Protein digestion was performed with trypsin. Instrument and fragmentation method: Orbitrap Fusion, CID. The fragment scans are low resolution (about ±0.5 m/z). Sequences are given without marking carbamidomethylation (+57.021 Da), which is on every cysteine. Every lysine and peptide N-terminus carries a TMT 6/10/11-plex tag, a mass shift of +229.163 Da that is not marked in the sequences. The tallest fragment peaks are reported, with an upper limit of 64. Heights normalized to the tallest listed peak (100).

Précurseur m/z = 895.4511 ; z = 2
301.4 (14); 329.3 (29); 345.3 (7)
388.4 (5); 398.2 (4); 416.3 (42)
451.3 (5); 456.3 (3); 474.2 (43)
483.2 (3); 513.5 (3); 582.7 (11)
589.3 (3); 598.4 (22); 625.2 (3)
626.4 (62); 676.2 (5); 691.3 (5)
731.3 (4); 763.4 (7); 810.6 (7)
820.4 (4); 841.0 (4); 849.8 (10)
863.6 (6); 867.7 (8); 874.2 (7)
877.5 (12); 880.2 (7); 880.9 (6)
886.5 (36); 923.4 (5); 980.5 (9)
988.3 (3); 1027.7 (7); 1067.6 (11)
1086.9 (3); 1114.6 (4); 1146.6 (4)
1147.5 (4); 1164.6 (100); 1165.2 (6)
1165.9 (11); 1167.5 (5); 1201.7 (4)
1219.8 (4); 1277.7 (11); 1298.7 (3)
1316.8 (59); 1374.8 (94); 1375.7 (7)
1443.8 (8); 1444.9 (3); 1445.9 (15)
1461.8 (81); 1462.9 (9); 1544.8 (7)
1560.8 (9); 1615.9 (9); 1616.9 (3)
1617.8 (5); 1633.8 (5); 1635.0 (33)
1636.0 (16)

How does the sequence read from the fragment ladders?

Neutral mass 1788.888 Da (precursor m/z 895.4511, 2+).

The y ions, taken from the C-terminus, build up from water plus a proton (19.018):
y? 345.3: +326.3 = maybe Y + Y
y? 474.2: +128.9 = E
y? 589.3: +115.1 = D
y? 763.4: +174.1 = maybe S + S
y? 923.4: +160.0 = C(+57.02)
y? 980.5: +57.1 = G
y? 1067.6: +87.1 = S
y? 1164.6: +97.0 = P
y? 1277.7: +113.1 = L/I
y? 1374.8: +97.1 = P
y? 1461.8: +87.0 = S
From: last y ion; to: whole peptide (MH+); difference: 328.1 = V with the terminal +229.16

b ions, from the N-terminus, starting at a proton (1.007):
b1 329.3: +328.3 = V with the terminal +229.16
b2 416.3: +87.0 = S
b3 513.5: +97.2 = P
b4 626.4: +112.9 = L/I
b6 810.6: +184.2 = a gap that fits A + L/I, or P + S (order open)
b7 867.7: +57.1 = G
b8 1027.7: +160.0 = C(+57.02)
b9 1114.6: +86.9 = S
b10 1201.7: +87.1 = S
b11 1316.8: +115.1 = D
b12 1445.9: +129.1 = E
b13 1544.8: +98.9 = V
b14 1615.9: +71.1 = A
From: last b ion; to: whole peptide (MH+ - H2O); difference: 156.0 = R

The matching peptide is VSPLPSGCSSDEVAR; 1788.888 Da is its calculated mass. Note that the steps do not separate L from I.

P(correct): 0.99
Labelled peaks: 301.4 -> a1; 329.3 -> b1; 345.3 -> y3; 388.4 -> a2; 398.2 -> b2-H2O; 416.3 -> b2; 456.3 -> y4-H2O; 474.2 -> y4; 513.5 -> b3; 582.7 -> y11++; 589.3 -> y5; 598.4 -> a4; 626.4 -> b4; 763.4 -> y7; 810.6 -> b6; 867.7 -> b7; 886.5 -> parent-H2O++; 923.4 -> y8; 980.5 -> y9; 1027.7 -> b8; 1067.6 -> y10; 1114.6 -> b9; 1146.6 -> y11-H2O; 1147.5 -> y11-NH3; 1164.6 -> y11; 1201.7 -> b10; 1277.7 -> y12; 1298.7 -> b11-H2O; 1316.8 -> b11; 1374.8 -> y13; 1375.7 -> y13 iso1; 1443.8 -> y14-H2O; 1444.9 -> y14-H2O iso1; 1445.9 -> b12; 1461.8 -> y14; 1462.9 -> y14 iso1; 1544.8 -> b13; 1615.9 -> b14; 1616.9 -> b14 iso1